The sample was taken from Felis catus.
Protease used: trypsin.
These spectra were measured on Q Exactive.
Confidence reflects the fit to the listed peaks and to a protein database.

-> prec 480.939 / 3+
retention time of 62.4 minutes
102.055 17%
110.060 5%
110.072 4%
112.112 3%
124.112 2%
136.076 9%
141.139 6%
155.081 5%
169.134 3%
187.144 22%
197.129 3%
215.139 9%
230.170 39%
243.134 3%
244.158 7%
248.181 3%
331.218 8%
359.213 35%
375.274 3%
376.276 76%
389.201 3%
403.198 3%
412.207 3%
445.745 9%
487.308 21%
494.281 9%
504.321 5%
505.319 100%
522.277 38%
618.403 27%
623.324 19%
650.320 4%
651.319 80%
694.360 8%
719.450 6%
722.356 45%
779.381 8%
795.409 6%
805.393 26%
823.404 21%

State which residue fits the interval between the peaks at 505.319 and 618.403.
The observed gap, 113.084, agrees with the residue mass of leucine or isoleucine (L/I), 113.084.

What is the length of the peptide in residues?
Residues: 8.

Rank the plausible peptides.
[+229.1629]-EYEATLEK[+229.1629] - 99%

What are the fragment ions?
102.055 immonium E
136.076 immonium Y
187.144 internal TL-CO
197.129 internal TL-H2O
215.139 internal TL
230.170 cleaved tag
243.134 internal LE
244.158 y2-H2O²⁺
331.218 a1
359.213 b1
376.276 y1
487.308 y2-H2O
494.281 a2
505.319 y2
522.277 b2
618.403 y3
623.324 a3
651.319 b3
694.360 a4
719.450 y4
722.356 b4
795.409 a5
805.393 b5-H2O
823.404 b5

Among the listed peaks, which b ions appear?
b1, b2, b3, b4 and b5.

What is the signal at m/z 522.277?
m/z 522.277 represents b2, namely the first 2 residues (EY), charge 1+.

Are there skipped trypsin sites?
There are none.